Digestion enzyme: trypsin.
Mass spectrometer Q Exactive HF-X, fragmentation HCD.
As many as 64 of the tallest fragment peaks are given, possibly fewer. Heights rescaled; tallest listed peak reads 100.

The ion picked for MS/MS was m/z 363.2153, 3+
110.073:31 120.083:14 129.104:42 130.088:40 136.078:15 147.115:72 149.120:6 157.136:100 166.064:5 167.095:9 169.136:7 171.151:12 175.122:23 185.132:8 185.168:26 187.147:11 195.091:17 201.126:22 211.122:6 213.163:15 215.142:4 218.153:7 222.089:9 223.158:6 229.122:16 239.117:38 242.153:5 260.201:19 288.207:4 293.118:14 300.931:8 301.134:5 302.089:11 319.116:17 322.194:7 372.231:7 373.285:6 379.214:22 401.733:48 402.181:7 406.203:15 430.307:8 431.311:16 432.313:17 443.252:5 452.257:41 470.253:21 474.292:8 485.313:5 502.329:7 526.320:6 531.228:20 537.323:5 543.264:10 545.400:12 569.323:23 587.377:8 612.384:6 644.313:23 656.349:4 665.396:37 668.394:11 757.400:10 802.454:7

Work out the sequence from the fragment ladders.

Taking the precursor at m/z 363.2153 with its charge of 3+, we get a neutral mass of 1086.624 Da.

y series read C-terminus first; origin at water plus a proton (19.018):
y1 147.115: +128.097 = K
y2 260.201: +113.086 = L/I
y3 373.285: +113.084 = L/I
y4 502.329: +129.044 = E
y5 665.396: +163.067 = Y
y6 802.454: +137.058 = H
Beyond the last y ion, up to the whole peptide (MH+): 285.18 = a gap (residues unknown)

Putting the steps together: [285.18 Da]HYELLK. This is not a full sequence. I and L are not distinguished.

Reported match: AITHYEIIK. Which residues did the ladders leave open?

The gap of 285.18 is AIT, calculated 285.169.
The peptide's calculated mass is 1086.607 Da.

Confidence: 99%
Annotation:
mz,ion
147.115,y1
260.201,y2
373.285,y3
187.147,y3^2+
502.329,y4
665.396,y5
802.454,y6
401.733,y6^2+
452.257,y7^2+
185.132,b2
129.104,y1-H2O
130.088,y1-NH3
443.252,y7-H2O^2+
157.136,a2
211.122,TH-CO internal
215.142,IT internal
239.117,TH internal
293.118,YE internal
301.134,HY internal
402.181,THY internal
406.203,YEI internal
531.228,THYE internal
543.264,HYEI internal
110.073,immonium H
136.078,immonium Y